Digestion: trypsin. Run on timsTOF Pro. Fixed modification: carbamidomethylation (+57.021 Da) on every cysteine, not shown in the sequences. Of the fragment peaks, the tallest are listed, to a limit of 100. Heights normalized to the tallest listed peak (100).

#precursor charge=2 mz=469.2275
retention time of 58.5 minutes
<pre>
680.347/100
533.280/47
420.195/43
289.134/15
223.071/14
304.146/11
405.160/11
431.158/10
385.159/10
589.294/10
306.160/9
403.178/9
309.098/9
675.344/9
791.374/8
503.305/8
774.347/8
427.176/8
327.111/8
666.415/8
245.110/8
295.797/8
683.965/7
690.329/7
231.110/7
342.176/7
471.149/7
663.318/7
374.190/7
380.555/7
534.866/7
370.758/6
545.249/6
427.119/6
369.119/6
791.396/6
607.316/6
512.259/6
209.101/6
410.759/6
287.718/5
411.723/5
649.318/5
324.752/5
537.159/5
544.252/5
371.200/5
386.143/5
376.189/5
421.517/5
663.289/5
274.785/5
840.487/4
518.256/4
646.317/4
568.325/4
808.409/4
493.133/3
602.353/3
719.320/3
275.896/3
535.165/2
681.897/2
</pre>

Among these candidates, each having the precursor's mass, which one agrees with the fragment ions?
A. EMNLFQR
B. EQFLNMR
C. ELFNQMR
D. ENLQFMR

B. For the b and y ions, the match counts are 1 for A, 6 for B, 2 for C and 2 for D.

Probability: 99%
Labelled peaks: {"y2-NH3+": 289.134, "y2+": 306.160, "y3-NH3+": 403.178, "y3+": 420.195, "b4+": 518.256, "y4+": 533.280, "y5-NH3+": 663.318, "y5+": 680.347, "y6-NH3+": 791.374, "y6+": 808.409}